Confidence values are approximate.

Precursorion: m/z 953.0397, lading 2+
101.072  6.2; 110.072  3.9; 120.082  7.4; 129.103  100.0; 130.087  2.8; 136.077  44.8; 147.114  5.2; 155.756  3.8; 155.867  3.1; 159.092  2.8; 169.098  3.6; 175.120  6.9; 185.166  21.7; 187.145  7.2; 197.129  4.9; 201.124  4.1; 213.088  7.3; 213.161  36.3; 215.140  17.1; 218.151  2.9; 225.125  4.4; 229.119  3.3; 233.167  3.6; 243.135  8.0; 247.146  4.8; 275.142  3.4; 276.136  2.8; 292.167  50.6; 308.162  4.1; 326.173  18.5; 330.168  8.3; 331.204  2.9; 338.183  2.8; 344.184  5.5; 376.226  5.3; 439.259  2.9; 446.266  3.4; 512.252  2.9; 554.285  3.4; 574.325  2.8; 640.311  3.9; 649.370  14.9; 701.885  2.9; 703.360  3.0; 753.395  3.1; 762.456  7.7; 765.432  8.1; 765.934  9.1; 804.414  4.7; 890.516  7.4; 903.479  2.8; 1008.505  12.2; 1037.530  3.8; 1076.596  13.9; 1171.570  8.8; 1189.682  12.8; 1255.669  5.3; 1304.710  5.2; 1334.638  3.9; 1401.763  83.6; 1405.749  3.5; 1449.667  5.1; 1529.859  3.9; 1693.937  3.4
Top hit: VLYKPDIWQLPTIYR
Confidence: confident
Modifications: none
Elemental formula: C93H141N21O22
Monoisotopic mass: 1904.0560 Da
Mass error: +4.6 ppm
Cleavages seen: 11 of 14
Measured neutral mass: 1904.065 Da
Order taken from the database: V1-L2, P11-I13
Ions assigned:
101.072  6.2 = Imm-Q; 110.072  3.9 = n/a; 120.082  7.4 = n/a; 129.103  100.0 = n/a; 130.087  2.8 = n/a; 136.077  44.8 = Imm-Y; 147.114  5.2 = n/a; 155.756  3.8 = n/a; 155.867  3.1 = n/a; 159.092  2.8 = Imm-W; 169.098  3.6 = n/a; 175.120  6.9 = y1+; 185.166  21.7 = a2+; 187.145  7.2 = internal-TI-CO; 197.129  4.9 = internal-TI-H2O; 201.124  4.1 = internal-DI-CO; 213.088  7.3 = internal-PD; 213.161  36.3 = b2+; 215.140  17.1 = internal-TI; 218.151  2.9 = n/a; 225.125  4.4 = n/a; 229.119  3.3 = internal-DI; 233.167  3.6 = n/a; 243.135  8.0 = n/a; 247.146  4.8 = n/a; 275.142  3.4 = n/a; 276.136  2.8 = n/a; 292.167  50.6 = internal-YK; 308.162  4.1 = n/a; 326.173  18.5 = internal-PDI; 330.168  8.3 = n/a; 331.204  2.9 = n/a; 338.183  2.8 = y2+; 344.184  5.5 = n/a; 376.226  5.3 = b3+; 439.259  2.9 = n/a; 446.266  3.4 = n/a; 512.252  2.9 = internal-PDIW; 554.285  3.4 = n/a; 574.325  2.8 = n/a; 640.311  3.9 = internal-PDIWQ; 649.370  14.9 = y5+; 701.885  2.9 = n/a; 703.360  3.0 = n/a; 753.395  3.1 = internal-PDIWQL; 762.456  7.7 = y6+; 765.432  8.1 = y12++; 765.934  9.1 = y12++ isotope; 804.414  4.7 = n/a; 890.516  7.4 = y7+; 903.479  2.8 = n/a; 1008.505  12.2 = n/a; 1037.530  3.8 = n/a; 1076.596  13.9 = y8+; 1171.570  8.8 = n/a; 1189.682  12.8 = y9+; 1255.669  5.3 = n/a; 1304.710  5.2 = y10+; 1334.638  3.9 = n/a; 1401.763  83.6 = y11+; 1405.749  3.5 = n/a; 1449.667  5.1 = n/a; 1529.859  3.9 = y12+; 1693.937  3.4 = n/a
Probably co-isolated: ELTLDYYGFTEQDLAK (2+), giving y1+ at 147.114 | y2+ at 218.151 | b2+ at 243.135 | b3+ at 344.184 | y4+ at 446.266 | y5+ at 574.325 | y7+ at 804.414 | y9+ at 1008.505 | y10+ at 1171.570 | y11+ at 1334.638 | y12+ at 1449.667

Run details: The biological source of the sample is Candida albicans. Experimental condition: material: isolated mitochondria; extract: FASP trypsin digest. Proteins were cut into peptides with trypsin. Fragmentation was carried out by HCD, with LTQ Orbitrap Elite as the instrument.